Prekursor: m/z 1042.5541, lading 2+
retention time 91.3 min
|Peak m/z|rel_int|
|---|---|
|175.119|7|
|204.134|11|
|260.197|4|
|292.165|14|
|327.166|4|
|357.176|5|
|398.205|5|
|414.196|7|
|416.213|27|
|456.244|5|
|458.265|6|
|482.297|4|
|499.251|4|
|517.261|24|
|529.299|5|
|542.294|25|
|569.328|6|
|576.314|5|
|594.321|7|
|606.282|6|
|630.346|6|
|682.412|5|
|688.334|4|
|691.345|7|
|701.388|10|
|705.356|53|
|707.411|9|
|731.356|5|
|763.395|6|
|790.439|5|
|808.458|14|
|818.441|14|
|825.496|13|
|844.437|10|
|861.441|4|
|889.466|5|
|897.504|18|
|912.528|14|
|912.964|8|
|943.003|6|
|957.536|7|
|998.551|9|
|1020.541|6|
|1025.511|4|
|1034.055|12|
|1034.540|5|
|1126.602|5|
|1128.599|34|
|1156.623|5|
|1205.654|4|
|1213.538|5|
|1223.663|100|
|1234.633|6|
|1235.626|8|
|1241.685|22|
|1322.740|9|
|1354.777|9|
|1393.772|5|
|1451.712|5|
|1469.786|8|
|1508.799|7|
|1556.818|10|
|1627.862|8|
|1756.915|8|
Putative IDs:
- [Carbamyl]-IYKQDAVPGATPVAITPDGK | moderate
- IYK[Carbamyl]QDAVPGATPVAITPDGK | very weak
Source protein: Peptidase S9 prolyl oligopeptidase catalytic domain-containing protein (NEMVEDRAFT_v1g163628, A7RWV1)
What each peak is (first sequence):
1223.663 → y13
416.213 → y4
517.261 → y5
897.504 → y9
292.165 → a2
204.134 → y2
701.388 → y7
998.551 → y10
1322.740 → y14
414.196 → internal QDAV
691.345 → b5
1508.799 → y16
630.346 → y6
1126.602 → y12
1393.772 → y15
398.205 → y4-H2O
576.314 → b4
482.297 → internal PVAIT
1205.654 → y13-H2O
499.251 → y5-H2O
327.166 → internal PGAT
861.441 → b7

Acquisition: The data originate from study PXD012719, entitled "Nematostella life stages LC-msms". The sample comes from Nematostella vectensis. Proteolysis was carried out with trypsin. Fragmentation: HCD; instrument: Q Exactive.